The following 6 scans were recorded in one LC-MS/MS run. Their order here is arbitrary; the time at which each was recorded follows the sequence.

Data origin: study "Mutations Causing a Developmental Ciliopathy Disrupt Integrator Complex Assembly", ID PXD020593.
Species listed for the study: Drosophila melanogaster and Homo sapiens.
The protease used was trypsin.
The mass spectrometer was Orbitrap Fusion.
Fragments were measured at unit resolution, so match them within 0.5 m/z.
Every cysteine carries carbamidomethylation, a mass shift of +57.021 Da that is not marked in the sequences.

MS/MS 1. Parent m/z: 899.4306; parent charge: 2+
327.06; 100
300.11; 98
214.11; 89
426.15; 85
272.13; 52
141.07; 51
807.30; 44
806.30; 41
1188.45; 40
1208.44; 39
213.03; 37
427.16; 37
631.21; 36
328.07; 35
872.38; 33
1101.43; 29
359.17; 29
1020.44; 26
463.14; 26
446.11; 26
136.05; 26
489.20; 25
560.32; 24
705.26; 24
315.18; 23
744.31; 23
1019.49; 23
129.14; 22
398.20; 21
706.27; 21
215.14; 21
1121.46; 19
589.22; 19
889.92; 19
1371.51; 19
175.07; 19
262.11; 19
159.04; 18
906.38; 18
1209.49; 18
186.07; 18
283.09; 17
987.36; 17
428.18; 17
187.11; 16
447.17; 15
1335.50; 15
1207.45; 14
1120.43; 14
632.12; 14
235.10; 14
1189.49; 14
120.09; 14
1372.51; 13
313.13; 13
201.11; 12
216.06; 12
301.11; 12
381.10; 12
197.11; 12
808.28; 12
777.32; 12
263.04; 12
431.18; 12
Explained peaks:
175.07  y1 +R
262.11  y2 +S
359.17  y3 +P
446.11  y4 +S
560.32  y5 +N
631.21  y6 +A
744.31  y7 +L
872.38  y8 +Q
987.36  y9 +D
1101.43  y10 +N
1188.45  y11 +S
1335.50  y12 +F
300.11  b2 +IW
463.14  b3 +Y
272.13  a2
120.09  imm. F
136.05  imm. Y
159.04  imm. W
632.12  y6 iso1
1189.49  y11 iso1
Best match: IWYFSNDQLANSPSR (very high)
Retention time: 25.8 min

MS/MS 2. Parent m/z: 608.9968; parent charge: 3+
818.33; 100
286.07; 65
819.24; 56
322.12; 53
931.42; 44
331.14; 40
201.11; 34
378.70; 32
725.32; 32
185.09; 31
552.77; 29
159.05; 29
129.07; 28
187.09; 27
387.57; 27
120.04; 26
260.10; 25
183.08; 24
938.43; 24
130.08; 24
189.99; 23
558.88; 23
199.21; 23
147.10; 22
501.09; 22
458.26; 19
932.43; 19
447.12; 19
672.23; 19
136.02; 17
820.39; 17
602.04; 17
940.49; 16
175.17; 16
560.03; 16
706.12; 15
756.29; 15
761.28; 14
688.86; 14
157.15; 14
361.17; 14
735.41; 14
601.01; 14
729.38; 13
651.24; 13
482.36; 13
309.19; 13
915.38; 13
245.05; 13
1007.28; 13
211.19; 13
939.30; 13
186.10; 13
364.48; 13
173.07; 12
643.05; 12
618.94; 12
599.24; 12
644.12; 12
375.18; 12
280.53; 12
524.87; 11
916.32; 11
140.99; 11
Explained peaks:
147.10  y1 +K
260.10  y2 +L
725.32  y6
938.43  y8 +NV
447.12  b4
280.53  b5²⁺ +L
331.14  b6²⁺ +T
501.09  b9²⁺ +LLN
129.07  y1-H2O
756.29  b7-H2O
120.04  imm. F
939.30  y8 iso1
Best match: HGDHLTLLNVFNGFLK (very high)
Retention time: 31.2 min

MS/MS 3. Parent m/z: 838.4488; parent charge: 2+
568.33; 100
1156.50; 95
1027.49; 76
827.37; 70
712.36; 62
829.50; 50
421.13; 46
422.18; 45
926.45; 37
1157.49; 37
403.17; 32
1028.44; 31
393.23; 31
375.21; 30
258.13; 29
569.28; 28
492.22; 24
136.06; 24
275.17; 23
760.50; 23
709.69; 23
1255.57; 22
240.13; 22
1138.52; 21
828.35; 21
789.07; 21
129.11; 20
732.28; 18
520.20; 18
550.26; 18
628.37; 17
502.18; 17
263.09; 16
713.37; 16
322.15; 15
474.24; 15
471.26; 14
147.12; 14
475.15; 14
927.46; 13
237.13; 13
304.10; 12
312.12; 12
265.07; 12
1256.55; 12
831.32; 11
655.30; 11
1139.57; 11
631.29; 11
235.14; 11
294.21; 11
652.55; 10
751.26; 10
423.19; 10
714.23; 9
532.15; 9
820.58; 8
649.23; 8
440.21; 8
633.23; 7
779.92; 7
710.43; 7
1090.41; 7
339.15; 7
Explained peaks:
147.12  y1 +K
275.17  y2 +K
471.26  y4 +PV
568.33  y5 +P
655.30  y6 +S
712.36  y7 +G
827.37  y8 +D
926.45  y9 +V
1027.49  y10 +T
1156.50  y11 +E
1255.57  y12 +V
628.37  y12²⁺
760.50  y14²⁺ +TY
789.07  y15²⁺ +G
421.13  b4
520.20  b5 +V
649.23  b6 +E
550.26  y5-H2O
1138.52  y11-H2O
779.92  y15-H2O²⁺
240.13  b3-H2O
403.17  b4-H2O
502.18  b5-H2O
631.29  b6-H2O
732.28  b7-H2O
831.32  b8-H2O
1090.41  b11-H2O
393.23  a4
492.22  a5
129.11  a2 or y1-H2O
258.13  b3 or y2-NH3
829.50  parent-H2O²⁺
136.06  imm. Y
569.28  y5 iso1
713.37  y7 iso1
828.35  y8 iso1
927.46  y9 iso1
1028.44  y10 iso1
1139.57  y11-H2O iso1
1157.49  y11 iso1
1256.55  y12 iso1
Best match: VGTYVETVDGSPPVKK (very high)
Retention time: 15.4 min

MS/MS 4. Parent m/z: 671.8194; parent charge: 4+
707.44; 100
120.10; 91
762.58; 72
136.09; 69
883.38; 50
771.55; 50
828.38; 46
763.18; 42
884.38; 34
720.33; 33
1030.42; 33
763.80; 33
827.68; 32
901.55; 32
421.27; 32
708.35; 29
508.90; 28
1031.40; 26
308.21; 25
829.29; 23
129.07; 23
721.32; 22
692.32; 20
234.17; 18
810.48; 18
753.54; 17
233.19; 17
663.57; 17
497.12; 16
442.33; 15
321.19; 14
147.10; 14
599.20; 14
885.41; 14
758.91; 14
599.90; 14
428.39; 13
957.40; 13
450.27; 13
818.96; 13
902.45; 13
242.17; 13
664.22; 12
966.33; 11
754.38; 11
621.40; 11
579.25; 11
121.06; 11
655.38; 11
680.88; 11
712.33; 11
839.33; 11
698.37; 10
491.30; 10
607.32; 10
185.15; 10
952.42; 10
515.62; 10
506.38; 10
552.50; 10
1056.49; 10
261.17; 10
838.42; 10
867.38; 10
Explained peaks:
147.10  y1 +K
234.17  y2 +S
321.19  y3 +S
450.27  y4 +E
579.25  y5 +E
692.32  y6 +L
966.33  y8 +HH
599.20  y10²⁺ +AC
664.22  y11²⁺ +E
707.44  y12²⁺ +S
771.55  y13²⁺ +Q
827.68  y14²⁺ +L
552.50  y14³⁺
901.55  y15²⁺ +F
308.21  b3 +GLH
421.27  b4 +L
720.33  b7 +PMA
883.38  b8 +Y
442.33  b8²⁺
1030.42  b9 +F
129.07  y1-H2O
120.10  imm. F
136.09  imm. Y
884.38  b8 iso1
1031.40  b9 iso1
Best match: GLHLPMAYFLQSEACHHLEESSK (very high)
Retention time: 25.0 min

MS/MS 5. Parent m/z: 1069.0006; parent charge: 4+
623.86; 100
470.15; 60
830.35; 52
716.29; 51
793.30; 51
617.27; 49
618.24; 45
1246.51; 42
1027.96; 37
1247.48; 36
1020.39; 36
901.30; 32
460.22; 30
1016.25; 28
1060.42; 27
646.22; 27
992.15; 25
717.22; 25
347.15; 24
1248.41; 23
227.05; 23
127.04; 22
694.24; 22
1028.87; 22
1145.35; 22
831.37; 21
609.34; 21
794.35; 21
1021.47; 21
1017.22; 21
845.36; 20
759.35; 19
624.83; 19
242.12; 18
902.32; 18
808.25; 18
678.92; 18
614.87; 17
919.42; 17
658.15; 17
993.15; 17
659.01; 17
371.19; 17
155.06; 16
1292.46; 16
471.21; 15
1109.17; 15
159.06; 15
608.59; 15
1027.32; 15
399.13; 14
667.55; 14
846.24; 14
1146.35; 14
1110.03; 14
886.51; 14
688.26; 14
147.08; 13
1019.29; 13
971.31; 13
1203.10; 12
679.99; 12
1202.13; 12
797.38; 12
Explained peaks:
347.15  y3 +ATR
460.22  y4 +L
646.22  y5 +W
759.35  y6 +L
919.42  y7 +C
1020.39  y8 +T
1246.51  y10 +PE
623.86  y10²⁺
1109.17  y18²⁺
1202.13  y19²⁺ +W
242.12  b2 +LQ
694.24  b6
793.30  b7 +V
886.51  b16²⁺
159.06  imm. W
794.35  b7 iso1
1021.47  y8 iso1
1247.48  y10 iso1
Best match: LQSEVHVPEGGTVYDCVWYPHMNSLQPETCLWLATR (very high)
Retention time: 31.8 min

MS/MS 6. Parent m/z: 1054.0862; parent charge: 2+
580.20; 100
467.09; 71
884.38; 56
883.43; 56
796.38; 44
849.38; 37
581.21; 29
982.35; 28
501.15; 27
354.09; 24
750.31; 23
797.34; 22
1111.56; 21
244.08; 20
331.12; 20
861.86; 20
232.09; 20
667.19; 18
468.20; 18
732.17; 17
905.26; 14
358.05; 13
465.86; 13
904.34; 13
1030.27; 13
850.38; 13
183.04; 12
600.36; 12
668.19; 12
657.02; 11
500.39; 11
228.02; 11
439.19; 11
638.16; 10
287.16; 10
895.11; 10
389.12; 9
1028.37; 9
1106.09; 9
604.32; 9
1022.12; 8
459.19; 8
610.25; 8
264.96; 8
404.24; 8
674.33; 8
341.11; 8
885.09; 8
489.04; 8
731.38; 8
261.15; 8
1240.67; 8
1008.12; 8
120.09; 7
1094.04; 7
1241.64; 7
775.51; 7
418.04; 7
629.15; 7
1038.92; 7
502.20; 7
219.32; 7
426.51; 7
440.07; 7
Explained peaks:
232.09  y2 +GR
331.12  y3 +V
501.15  y5 +GI
600.36  y6 +V
796.38  y8 +PV
883.43  y9 +S
982.35  y10 +V
1111.56  y11 +E
1240.67  y12 +E
354.09  b3 +[-17.0265]-QEL
467.09  b4 +L
580.20  b5 +L
667.19  b6 +S
750.31  b7-H2O
849.38  b8-H2O
439.19  a4
468.20  b4 iso1
502.20  y5 iso1
581.21  b5 iso1
797.34  y8 iso1
1241.64  y12 iso1
Best match: [-17.0265]-QELLLSTVEEVSPVVGIVGR (very high)
Retention time: 44.0 min